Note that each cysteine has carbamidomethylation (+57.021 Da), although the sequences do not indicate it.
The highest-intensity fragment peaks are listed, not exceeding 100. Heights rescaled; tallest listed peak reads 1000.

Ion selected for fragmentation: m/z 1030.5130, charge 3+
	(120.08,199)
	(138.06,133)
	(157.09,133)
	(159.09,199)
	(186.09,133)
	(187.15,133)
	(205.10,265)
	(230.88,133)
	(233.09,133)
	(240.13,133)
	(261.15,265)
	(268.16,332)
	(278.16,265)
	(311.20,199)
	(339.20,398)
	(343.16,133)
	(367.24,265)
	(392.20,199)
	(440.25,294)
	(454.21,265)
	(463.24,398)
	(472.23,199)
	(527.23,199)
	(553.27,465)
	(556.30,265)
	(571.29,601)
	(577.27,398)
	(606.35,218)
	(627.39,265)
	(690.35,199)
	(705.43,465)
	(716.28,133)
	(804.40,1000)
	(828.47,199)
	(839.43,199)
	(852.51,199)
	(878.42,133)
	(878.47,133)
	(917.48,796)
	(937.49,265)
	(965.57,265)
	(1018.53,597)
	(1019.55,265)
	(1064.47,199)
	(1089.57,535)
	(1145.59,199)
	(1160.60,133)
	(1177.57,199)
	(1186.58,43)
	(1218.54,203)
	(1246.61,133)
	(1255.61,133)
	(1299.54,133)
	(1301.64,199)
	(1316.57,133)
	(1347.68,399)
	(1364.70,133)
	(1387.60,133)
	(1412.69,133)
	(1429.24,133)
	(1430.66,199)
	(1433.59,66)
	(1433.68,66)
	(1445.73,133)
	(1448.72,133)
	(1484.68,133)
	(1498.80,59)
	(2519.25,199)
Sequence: TMPAAVPAVVFLSGGQSEEEATLNLNAMNK
Reliability: good
Molecular formula: C133H217N35O45S2 | Precursor mass error: -1.2 ppm | Matched intensity: 51% | Observed mass: 3088.517 Da | Order taken from the database: T1-M2, P3-A5, P7-E18, N29-K30
Fragment assignments:
120.08,immonium F
186.09,internal GQ
233.09,b2
240.13,internal PAA
261.15,y2
268.16,internal AVP
339.20,internal PAAV
392.20,y3
454.21,b5-H2O
463.24,y4
472.23,b5
553.27,b6-H2O
571.29,b6
577.27,y5
627.39,internal PAVVFL
690.35,y6
804.40,y7
917.48,y8
1018.53,y9
1089.57,y10
1347.68,y12
1429.24,y28(2+)
2519.25,y24

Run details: Origin (species): Actinidia chinensis. Extracellular vesicles (pollensomes) were isolated from the medium of kiwi pollen germinated in vitro and profiled by proteomics. The aim was to characterise the vesicle proteome and its markers such as ALIX homolog. The sample: material: extracellular vesicles from pollen; treatment: germinated pollen; medium: germination medium (10% sucrose, boric acid, calcium nitrate). The proteins underwent trypsin digestion. Measured on TripleTOF 6600.